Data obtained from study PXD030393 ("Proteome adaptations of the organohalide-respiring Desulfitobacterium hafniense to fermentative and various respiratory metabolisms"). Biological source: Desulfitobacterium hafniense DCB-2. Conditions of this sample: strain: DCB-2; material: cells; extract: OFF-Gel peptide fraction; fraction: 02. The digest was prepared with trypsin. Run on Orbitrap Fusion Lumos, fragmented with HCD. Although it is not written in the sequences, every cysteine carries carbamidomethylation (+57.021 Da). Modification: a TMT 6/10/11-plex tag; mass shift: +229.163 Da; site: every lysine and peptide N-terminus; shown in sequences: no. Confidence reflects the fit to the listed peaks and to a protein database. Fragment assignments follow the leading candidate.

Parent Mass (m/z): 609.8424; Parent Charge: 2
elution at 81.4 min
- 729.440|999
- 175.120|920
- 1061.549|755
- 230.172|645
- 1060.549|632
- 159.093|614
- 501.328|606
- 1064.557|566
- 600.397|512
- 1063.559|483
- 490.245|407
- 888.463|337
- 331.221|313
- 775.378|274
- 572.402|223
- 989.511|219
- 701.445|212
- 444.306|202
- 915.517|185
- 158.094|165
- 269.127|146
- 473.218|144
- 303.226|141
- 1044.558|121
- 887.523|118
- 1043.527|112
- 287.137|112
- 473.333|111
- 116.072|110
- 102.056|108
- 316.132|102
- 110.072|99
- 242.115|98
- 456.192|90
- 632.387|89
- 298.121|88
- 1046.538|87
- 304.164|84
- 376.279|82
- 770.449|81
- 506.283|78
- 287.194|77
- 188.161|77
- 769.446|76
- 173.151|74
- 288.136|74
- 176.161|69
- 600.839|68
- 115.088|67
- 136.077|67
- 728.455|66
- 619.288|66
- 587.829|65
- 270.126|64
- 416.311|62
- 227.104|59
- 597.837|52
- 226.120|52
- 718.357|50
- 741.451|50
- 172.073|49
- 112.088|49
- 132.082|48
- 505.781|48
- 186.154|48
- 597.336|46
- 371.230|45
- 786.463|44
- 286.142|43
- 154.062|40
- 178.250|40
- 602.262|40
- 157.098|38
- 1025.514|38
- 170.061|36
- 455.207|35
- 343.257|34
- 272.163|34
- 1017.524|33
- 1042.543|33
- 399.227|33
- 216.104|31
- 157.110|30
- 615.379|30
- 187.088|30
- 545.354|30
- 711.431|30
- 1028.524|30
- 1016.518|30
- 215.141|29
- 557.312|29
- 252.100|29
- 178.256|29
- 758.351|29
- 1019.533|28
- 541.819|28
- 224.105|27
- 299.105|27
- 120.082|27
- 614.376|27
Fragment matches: 175.120 y_1 +R, 304.164 y_2 +E, 490.245 y_3 +W, 619.288 y_4 +E, 718.357 y_5 +V, 775.378 y_6 +G, 888.463 y_7 +L, 331.221 b_1 +T, 444.306 b_2 +L, 501.328 b_3 +G, 600.397 b_4 +V, 729.440 b_5 +E, 915.517 b_6 +W, 1044.558 b_7 +E, 157.110 y_1-H2O, 158.094 y_1-NH3, 287.137 y_2-NH3, 473.218 y_3-NH3, 602.262 y_4-NH3, 758.351 y_6-NH3, 711.431 b_5-H2O, 303.226 a_1, 416.311 a_2, 473.333 a_3, 572.402 a_4, 701.445 a_5, 887.523 a_6, 600.839 prec-H2O²⁺, 157.098 int GV, 286.142 int GVE, 288.136 int EW-CO, 298.121 int EW-H2O, 316.132 int EW, 399.227 int LGVE, 102.056 E immonium, 112.088 R-NH3 immonium, 159.093 W immonium, 230.172 cleaved tag
Best match: TLGVEWER
Assignment confidence: near certain, 99%
Mods: only the fixed ones
Calculated monoisotopic mass: 1217.6607 Da
Share of listed intensity explained: 59%
Bonds covered: 7 of 7
Order not fixed by the main ion series: none